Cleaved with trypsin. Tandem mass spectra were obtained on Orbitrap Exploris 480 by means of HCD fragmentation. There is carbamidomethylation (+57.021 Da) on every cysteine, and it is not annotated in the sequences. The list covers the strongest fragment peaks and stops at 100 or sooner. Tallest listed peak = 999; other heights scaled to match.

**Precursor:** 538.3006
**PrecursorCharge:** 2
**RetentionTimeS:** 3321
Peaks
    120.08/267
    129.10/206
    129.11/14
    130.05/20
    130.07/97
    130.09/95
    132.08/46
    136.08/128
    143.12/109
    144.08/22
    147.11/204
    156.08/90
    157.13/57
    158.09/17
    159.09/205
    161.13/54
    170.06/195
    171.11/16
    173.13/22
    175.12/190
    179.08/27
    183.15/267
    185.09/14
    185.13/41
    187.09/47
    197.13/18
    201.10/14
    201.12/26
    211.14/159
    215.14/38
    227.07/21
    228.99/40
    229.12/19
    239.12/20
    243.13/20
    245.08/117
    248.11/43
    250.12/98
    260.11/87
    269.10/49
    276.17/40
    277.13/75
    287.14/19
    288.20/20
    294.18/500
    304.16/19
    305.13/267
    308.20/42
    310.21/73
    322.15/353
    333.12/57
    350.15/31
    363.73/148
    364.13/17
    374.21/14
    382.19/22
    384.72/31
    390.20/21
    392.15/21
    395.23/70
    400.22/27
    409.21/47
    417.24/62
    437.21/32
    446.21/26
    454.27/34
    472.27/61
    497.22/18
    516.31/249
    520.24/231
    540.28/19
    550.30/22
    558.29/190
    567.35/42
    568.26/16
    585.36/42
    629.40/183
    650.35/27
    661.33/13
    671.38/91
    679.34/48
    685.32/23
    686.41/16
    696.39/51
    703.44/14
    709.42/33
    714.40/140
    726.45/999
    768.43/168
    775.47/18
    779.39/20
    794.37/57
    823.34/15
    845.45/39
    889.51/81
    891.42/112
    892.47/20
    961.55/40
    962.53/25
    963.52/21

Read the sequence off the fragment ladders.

The precursor's neutral mass is 1074.587 Da, given m/z 538.3006 and charge 2+.

Reading from the C-terminal end, the y series starts at water plus a proton (19.018):
y1 175.12: +156.10 = R
y2 304.16: +129.04 = E
y3 417.24: +113.08 = L/I
y4 516.31: +99.07 = V
y5 629.40: +113.09 = L/I
y6 726.45: +97.05 = P
y7 889.51: +163.06 = Y
Spacing between the final y ion and MH+: 186.08 = W

So the match is WYPLVIER, and its mass works out to 1074.586 Da. The mass differences alone cannot distinguish L from I.

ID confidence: 0.99
Ions assigned:
| m/z | ion |
|---|---|
| 175.12 | y1 |
| 304.16 | y2 |
| 417.24 | y3 |
| 516.31 | y4 |
| 629.40 | y5 |
| 726.45 | y6 |
| 363.73 | y6++ |
| 889.51 | y7 |
| 350.15 | b2 |
| 158.09 | y1-NH3 |
| 287.14 | y2-NH3 |
| 400.22 | y3-NH3 |
| 709.42 | y6-NH3 |
| 322.15 | a2 |
| 310.21 | PLV internal |
| 374.21 | YPL internal |
| 129.11 | imm. R |
| 136.08 | imm. Y |
| 159.09 | imm. W |